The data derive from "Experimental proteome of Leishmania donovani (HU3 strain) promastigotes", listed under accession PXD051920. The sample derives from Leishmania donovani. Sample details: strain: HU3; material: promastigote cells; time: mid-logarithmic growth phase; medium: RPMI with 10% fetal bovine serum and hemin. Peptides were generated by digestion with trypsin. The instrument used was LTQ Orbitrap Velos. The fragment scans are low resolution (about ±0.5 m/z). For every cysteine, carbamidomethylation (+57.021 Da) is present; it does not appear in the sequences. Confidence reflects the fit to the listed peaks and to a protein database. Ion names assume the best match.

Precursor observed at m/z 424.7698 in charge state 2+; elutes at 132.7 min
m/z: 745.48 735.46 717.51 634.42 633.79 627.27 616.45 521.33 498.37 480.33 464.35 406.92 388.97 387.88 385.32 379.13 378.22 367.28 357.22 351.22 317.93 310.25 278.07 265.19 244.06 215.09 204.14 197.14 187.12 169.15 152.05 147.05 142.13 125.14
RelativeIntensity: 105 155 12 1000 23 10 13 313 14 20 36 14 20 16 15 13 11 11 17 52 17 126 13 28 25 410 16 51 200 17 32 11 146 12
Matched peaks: a2+ or y2-NH3+ at 187.12; b2-H2O+ at 197.14; y2+ at 204.14; b2+ at 215.09; b3-H2O+ at 310.25; y3+ at 351.22; y4+ at 464.35; b5-H2O+ at 480.33; b5+ at 498.37; y5+ at 521.33; y6+ at 634.42; y7+ at 735.46
Ranked matches:
  ITIGLFGK	99%
Mods: none
Intensity explained: 81%
Bonds covered: 6 of 7
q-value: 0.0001
Precursor neutral mass: 847.525 Da